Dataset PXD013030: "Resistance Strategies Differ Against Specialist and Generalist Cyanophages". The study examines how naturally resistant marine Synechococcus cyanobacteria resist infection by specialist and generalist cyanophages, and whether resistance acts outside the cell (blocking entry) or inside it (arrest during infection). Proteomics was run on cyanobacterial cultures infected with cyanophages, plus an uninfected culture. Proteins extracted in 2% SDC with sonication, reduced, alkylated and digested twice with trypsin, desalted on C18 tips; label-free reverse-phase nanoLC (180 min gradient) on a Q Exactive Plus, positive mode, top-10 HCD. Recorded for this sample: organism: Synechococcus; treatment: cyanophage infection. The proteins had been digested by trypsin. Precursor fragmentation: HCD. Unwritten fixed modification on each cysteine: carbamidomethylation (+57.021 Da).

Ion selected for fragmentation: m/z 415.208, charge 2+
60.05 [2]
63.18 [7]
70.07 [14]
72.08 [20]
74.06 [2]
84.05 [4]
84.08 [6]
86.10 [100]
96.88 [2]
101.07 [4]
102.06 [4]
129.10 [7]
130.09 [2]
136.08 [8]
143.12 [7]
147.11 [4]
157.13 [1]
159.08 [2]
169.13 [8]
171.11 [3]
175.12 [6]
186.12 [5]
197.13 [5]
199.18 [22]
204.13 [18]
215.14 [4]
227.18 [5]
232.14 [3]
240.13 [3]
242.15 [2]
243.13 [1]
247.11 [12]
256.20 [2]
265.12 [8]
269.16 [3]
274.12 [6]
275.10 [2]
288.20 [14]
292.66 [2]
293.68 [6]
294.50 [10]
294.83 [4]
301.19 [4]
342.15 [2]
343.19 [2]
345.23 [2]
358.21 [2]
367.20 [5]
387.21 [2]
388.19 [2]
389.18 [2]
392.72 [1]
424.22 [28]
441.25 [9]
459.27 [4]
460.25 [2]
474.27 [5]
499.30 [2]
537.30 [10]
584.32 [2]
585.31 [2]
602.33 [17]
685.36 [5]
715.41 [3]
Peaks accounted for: y1 (147.11), y2 (204.13), y3 (367.20), y4 (424.22), y5 (537.30), y5^2 (269.16), y1-H2O (129.10), y1-NH3 (130.09), y2-H2O (186.12), b2-H2O (275.10), b3-H2O (388.19), a1 (102.06), a2 (265.12), internal LG-CO (143.12), internal LG (171.11), imm(E-H2O) (84.05), imm(K-NH3) (84.08), imm(L/I) (86.10), imm(Y) (136.08)
Proposed sequence: EYLGYGK, probability 99%
Modifications: none; Matched intensity: 49%; Cleavages seen: 5 of 6; Order not fixed by the main ion series: E1-Y2